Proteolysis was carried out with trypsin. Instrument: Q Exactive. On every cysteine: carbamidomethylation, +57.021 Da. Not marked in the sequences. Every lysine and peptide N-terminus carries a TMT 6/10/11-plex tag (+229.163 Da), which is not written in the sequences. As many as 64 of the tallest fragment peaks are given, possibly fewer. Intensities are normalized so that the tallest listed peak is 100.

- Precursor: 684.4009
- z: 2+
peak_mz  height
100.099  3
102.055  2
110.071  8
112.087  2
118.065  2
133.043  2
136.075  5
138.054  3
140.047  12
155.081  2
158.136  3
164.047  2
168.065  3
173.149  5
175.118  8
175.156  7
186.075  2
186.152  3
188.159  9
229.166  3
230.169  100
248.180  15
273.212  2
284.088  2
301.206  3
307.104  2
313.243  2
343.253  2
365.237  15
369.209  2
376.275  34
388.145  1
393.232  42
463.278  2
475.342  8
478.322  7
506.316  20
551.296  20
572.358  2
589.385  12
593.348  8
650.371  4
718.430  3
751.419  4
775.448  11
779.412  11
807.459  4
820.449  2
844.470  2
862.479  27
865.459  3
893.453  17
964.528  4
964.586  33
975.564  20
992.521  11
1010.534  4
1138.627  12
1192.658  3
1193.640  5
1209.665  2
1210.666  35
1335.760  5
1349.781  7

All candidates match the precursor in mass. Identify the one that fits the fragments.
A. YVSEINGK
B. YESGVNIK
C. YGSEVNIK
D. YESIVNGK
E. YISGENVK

Best fit: E

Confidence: firm
Peaks accounted for:
102.055: immonium E
136.075: immonium Y
230.169: tag ion
365.237: a1
376.275: y1
388.145: int. SGEN
393.232: b1
475.342: y2
478.322: a2
506.316: b2
572.358: y3-NH3
589.385: y3
593.348: b3
650.371: b4
718.430: y4
751.419: a5
775.448: y5
779.412: b5
844.470: y6-H2O
862.479: y6
865.459: a6
893.453: b6
964.528: a7
975.564: y7
992.521: b7